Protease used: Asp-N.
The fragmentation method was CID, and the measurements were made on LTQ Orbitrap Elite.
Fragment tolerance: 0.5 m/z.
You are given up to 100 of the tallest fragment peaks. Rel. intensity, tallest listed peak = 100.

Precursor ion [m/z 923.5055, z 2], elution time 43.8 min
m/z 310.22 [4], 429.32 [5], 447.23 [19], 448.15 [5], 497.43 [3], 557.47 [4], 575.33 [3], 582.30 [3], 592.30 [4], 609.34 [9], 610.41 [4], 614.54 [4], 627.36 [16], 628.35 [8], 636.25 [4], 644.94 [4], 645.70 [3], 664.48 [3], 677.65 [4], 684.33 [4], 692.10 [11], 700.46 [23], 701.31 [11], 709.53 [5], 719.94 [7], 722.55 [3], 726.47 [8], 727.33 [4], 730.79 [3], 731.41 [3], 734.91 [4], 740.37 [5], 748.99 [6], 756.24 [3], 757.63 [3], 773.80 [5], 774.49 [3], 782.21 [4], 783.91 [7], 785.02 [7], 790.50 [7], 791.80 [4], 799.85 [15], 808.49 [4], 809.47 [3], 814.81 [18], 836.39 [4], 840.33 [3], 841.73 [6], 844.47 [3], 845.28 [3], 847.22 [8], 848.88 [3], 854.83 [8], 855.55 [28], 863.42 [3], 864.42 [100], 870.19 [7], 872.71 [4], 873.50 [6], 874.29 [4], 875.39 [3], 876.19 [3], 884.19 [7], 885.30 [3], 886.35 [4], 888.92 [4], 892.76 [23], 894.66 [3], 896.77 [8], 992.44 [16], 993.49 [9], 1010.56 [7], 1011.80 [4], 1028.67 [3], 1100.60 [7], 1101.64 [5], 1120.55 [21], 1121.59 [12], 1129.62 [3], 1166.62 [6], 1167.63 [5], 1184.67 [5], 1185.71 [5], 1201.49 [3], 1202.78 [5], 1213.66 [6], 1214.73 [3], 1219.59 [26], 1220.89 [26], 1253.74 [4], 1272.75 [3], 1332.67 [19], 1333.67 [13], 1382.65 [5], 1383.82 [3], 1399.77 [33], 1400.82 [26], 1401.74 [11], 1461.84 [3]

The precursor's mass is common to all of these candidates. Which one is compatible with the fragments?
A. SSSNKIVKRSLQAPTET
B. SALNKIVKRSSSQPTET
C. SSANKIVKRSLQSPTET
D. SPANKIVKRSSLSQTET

SALNKIVKRSSSQPTET, choice B. Matched fragment ions of the b and y series: 9 for A, 21 for B, 8 for C and 4 for D.

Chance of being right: 0.99
Peak labels: y4 (447.23); y5 (575.33); y8 (836.39); y9 (992.44); y10 (1120.55); y11 (1219.59); y12 (1332.67); b6 (627.36); b7 (726.47); b9 (1010.56); b11 (1184.67); b13 (1399.77); b13++ (700.46); b16++ (864.42); y11-H2O (1201.49); b6-H2O (609.34); b11-H2O (1166.62); b12-H2O (1253.74); y4 M+1 (448.15); b6 M+1 (628.35); b7 M+1 (727.33); y9 M+1 (993.49); y10 M+1 (1121.59); y12 M+1 (1333.67); b13 M+1 (1400.82)